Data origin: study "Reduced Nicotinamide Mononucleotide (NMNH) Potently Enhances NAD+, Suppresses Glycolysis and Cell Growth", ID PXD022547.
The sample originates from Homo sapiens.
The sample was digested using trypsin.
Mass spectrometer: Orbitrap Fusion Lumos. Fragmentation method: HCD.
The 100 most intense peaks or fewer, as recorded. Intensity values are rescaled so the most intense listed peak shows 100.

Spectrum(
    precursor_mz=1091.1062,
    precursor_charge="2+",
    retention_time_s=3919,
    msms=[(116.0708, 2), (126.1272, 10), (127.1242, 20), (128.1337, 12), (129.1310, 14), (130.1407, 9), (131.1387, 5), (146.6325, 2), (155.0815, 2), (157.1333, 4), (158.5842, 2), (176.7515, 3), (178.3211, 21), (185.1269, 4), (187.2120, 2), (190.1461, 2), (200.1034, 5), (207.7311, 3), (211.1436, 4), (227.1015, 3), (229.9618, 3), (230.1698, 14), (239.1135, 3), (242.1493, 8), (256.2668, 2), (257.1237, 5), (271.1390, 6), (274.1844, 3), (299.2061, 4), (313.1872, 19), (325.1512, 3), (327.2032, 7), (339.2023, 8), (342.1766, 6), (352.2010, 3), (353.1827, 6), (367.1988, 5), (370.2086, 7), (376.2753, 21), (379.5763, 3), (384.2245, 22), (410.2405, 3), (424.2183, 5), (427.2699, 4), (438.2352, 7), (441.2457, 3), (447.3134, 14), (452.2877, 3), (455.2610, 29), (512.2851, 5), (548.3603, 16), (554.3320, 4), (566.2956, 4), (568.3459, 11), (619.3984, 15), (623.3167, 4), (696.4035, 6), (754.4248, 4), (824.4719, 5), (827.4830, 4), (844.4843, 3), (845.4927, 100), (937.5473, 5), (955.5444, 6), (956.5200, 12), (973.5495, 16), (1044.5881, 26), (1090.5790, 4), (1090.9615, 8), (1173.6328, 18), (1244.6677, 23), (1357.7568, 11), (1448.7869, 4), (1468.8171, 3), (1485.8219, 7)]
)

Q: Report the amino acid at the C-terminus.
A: K (lysine).

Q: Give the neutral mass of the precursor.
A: 2180.198 Da, i.e. (m/z − 1.00728) × 2.

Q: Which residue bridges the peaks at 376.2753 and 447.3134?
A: The gap equals 71.0381 and corresponds to alanine (A), which has a residue mass of 71.0371.

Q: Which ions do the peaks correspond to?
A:
  126.1272 reporter ion
  127.1242 reporter ion
  128.1337 reporter ion
  129.1310 reporter ion
  130.1407 reporter ion
  131.1387 reporter ion
  157.1333 a2
  185.1269 b2
  200.1034 QA internal
  227.1015 PE internal
  230.1698 whole tag
  242.1493 LQ internal
  257.1237 QQ internal
  271.1390 QAA internal
  313.1872 b3
  367.1988 b4-NH3
  370.2086 IQQ internal
  376.2753 y1
  384.2245 b4
  427.2699 a5
  438.2352 b5-NH3
  441.2457 AIQQ internal
  447.3134 y2
  455.2610 b5
  548.3603 y3
  568.3459 b6
  619.3984 y4
  696.4035 b7
  827.4830 y6-H2O
  845.4927 y6
  937.5473 b9
  955.5444 y7-H2O
  956.5200 y7-NH3
  973.5495 y7
  1044.5881 y8
  1173.6328 y9
  1244.6677 y10
  1357.7568 y11
  1485.8219 y12

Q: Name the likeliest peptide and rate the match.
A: ALQAAIQQLAEAQPEATAK[TMT6plex]
Match confidence: 0.99

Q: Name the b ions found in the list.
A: b2, b3, b4, b5, b6, b7 and b9.

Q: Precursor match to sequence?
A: Calc. m/z 1091.1075, error -1.2 ppm.

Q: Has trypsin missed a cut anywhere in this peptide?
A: Count: 0.